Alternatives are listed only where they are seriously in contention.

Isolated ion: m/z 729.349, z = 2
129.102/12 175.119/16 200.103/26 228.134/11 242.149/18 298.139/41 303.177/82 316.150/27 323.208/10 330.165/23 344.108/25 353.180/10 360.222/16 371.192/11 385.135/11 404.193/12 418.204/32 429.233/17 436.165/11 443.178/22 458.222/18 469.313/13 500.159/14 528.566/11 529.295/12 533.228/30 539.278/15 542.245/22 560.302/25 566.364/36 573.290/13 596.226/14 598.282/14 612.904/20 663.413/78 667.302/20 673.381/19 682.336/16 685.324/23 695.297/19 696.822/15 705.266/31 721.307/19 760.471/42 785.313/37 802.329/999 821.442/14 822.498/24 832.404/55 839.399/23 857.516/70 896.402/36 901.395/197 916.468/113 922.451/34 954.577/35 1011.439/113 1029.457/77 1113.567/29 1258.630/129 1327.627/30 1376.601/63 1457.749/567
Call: VSELQVPGDDDQR
Posterior probability: 0.99
Bonds covered: 8 of 12
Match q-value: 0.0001
Species: Chlamydomonas reinhardtii
Residues the ladder does not order: V1-E3, P7-D9
Matched peaks:
y1 175.119
y2 303.177
y3 418.204
y4 533.228
y7 802.329
y8 901.395
y9 1029.457
b3 316.150
b4 429.233
y9-H2O 1011.439
b3-H2O 298.139
b5-H2O 539.278
int(QV) 228.134
int(LQ) 242.149
int(SEL) 330.165
int(ELQ-H2O) 353.180
int(ELQ) 371.192
int(PGDD) 385.135
int(SELQ) 458.222
int(PGDDD) 500.159
Probably mixed in: AQAGDVDGAIAENVK (2+, m/z 729.37): b2 200.103, y3 360.222, y5 560.302, y9 916.468, y13 1258.630

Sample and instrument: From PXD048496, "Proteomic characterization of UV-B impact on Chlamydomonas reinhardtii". Taxonomy: Chlamydomonas reinhardtii. Recorded for this sample: material: cells, membrane-enriched pellet; treatment: control (UV-B blocked); time: 16 h; medium: High Salt Medium. Digestion: trypsin. MS/MS acquired on Q Exactive HF.